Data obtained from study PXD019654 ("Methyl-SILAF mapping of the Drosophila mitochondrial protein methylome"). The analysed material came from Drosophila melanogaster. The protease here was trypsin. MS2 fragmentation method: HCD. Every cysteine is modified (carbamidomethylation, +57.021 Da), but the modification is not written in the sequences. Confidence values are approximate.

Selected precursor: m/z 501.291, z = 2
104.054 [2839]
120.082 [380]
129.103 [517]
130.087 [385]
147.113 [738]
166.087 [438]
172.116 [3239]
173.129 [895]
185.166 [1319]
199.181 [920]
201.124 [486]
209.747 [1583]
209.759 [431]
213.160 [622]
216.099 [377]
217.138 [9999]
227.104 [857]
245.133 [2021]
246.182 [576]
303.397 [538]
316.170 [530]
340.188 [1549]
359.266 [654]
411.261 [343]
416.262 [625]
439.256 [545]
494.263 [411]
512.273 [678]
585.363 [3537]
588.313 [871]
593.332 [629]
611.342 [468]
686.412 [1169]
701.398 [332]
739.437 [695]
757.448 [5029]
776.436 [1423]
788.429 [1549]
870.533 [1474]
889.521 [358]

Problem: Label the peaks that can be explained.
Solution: 217.138 = a2; 757.448 = y7; 585.363 = y5; 104.054 = imm M; 245.133 = b2; 340.188 = internal PEL; 870.533 = y8; 185.166 = internal LV-CO; 686.412 = y6; 227.104 = internal PE; 147.113 = y1; 739.437 = y7-H2O; 359.266 = y3; 213.160 = internal LV; 246.182 = y2; 439.256 = internal PELV; 316.170 = b3; 129.103 = y1-H2O; 130.087 = y1-NH3

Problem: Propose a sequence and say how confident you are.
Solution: MLATPELVK 99%

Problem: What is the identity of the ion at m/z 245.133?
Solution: The m/z 245.133 peak is b2, meaning the first 2 residues (ML), charge 1+.

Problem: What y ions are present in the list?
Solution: y1, y2, y3, y5, y6, y7 and y8.